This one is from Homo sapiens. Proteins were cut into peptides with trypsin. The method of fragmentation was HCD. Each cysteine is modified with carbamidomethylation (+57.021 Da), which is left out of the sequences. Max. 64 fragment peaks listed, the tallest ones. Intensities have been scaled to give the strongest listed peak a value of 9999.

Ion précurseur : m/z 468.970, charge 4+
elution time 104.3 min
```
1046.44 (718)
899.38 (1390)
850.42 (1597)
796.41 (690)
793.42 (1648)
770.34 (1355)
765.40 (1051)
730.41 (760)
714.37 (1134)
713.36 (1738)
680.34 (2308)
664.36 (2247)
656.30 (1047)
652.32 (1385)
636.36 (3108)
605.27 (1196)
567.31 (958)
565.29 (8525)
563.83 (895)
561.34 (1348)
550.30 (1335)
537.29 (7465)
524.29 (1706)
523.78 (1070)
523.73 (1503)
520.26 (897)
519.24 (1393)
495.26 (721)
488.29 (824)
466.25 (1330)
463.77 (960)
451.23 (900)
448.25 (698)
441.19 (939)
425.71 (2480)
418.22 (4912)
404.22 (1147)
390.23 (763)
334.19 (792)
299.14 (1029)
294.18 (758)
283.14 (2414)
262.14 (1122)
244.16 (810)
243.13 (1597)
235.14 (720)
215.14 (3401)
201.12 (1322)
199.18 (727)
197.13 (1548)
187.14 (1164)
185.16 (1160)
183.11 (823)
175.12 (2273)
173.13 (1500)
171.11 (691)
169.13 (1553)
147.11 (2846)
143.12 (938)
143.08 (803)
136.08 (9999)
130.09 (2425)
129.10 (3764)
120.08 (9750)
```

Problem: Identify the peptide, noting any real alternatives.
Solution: RGFGFVYFQ(deam)NHDAADK
Confidence: fairly high

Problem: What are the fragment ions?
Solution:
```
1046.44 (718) y9+
899.38 (1390) y8+
850.42 (1597) none
796.41 (690) none
793.42 (1648) none
770.34 (1355) y7+
765.40 (1051) none
730.41 (760) none
714.37 (1134) none
713.36 (1738) none
680.34 (2308) none
664.36 (2247) b6+
656.30 (1047) y6+
652.32 (1385) none
636.36 (3108) a6+
605.27 (1196) y10++
567.31 (958) none
565.29 (8525) b5+
563.83 (895) none
561.34 (1348) none
550.30 (1335) none
537.29 (7465) a5+
524.29 (1706) none
523.78 (1070) none
523.73 (1503) y9++
520.26 (897) none
519.24 (1393) y5+
495.26 (721) none
488.29 (824) none
466.25 (1330) none
463.77 (960) none
451.23 (900) none
448.25 (698) none
441.19 (939) y8-H2O++
425.71 (2480) none
418.22 (4912) b4+
404.22 (1147) y4+
390.23 (763) a4+
334.19 (792) none
299.14 (1029) none
294.18 (758) none
283.14 (2414) b5++
262.14 (1122) y2+
244.16 (810) none
243.13 (1597) none
235.14 (720) none
215.14 (3401) none
201.12 (1322) none
199.18 (727) none
197.13 (1548) none
187.14 (1164) none
185.16 (1160) none
183.11 (823) none
175.12 (2273) none
173.13 (1500) none
171.11 (691) none
169.13 (1553) none
147.11 (2846) y1+
143.12 (938) none
143.08 (803) int(AA)
136.08 (9999) Imm-Y
130.09 (2425) y1-NH3+
129.10 (3764) y1-H2O+
120.08 (9750) Imm-F
```

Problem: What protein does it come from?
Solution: Heterogeneous nuclear ribonucleoprotein A0 (HNRNPA0, Q13151), residues 139 to 154.

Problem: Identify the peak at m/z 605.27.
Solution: Ion: y10++. m/z: 605.27. Corresponds to the last 10 residues (YFQNHDAADK), charge 2+.

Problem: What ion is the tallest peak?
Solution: The annotation at m/z 136.08 is Imm-Y, which stands for the immonium ion of tyrosine.

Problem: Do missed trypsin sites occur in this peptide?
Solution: The missed-cleavage count is 1, with no cut after R1.